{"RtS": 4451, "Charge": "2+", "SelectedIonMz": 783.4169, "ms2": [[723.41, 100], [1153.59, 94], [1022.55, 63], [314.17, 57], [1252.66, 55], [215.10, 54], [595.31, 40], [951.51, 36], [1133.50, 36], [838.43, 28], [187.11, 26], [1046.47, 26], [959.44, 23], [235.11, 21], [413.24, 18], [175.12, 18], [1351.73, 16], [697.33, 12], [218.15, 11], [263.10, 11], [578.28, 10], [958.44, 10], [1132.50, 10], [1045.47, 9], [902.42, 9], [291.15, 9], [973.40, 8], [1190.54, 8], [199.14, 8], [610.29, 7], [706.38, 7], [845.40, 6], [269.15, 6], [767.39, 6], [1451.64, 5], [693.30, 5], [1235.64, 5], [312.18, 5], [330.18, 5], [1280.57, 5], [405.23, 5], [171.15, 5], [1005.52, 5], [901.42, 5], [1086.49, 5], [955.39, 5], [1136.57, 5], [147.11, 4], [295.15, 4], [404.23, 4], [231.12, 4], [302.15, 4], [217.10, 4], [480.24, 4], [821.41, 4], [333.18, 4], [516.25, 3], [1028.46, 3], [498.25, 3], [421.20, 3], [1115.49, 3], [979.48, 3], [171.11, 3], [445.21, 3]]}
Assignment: DVVVMALDKPWHR
Confidence: 99%
PTMs: none | Chemical formula: C71H112N20O18S | Error: +0.5 ppm | Bond coverage: 11 of 12 | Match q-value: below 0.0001 | Measured neutral mass: 1564.819 Da
Annotation: [(171.15, "internal-VV-CO"), (175.12, "y1+"), (187.11, "a2+"), (199.14, "internal-VV"), (215.10, "b2+"), (231.12, "internal-VM"), (295.15, "y2-NH3+"), (302.15, "internal-VMA"), (312.18, "y2+"), (314.17, "b3+"), (330.18, "internal-VVM"), (413.24, "b4+"), (421.20, "internal-PWH"), (480.24, "y3-H2O+"), (498.25, "y3+"), (578.28, "y4-NH3+"), (595.31, "y4+"), (706.38, "y5-NH3+"), (723.41, "y5+"), (821.41, "y6-NH3+"), (838.43, "y6+"), (951.51, "y7+"), (1005.52, "y8-NH3+"), (1022.55, "y8+"), (1136.57, "y9-NH3+"), (1153.59, "y9+"), (1235.64, "y10-NH3+"), (1252.66, "y10+"), (1351.73, "y11+")]

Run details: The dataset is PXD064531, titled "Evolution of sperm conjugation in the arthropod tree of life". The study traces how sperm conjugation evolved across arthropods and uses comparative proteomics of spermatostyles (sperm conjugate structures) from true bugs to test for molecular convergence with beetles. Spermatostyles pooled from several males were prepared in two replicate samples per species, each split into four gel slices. The sample: organism: Cuerna striata; material: spermatostyles (pooled from several males); extract: SDS-PAGE gel slice, in-gel tryptic digest; fraction: gel slice 4. The enzyme used for digestion was trypsin. The mass spectrometer was Orbitrap Fusion Lumos.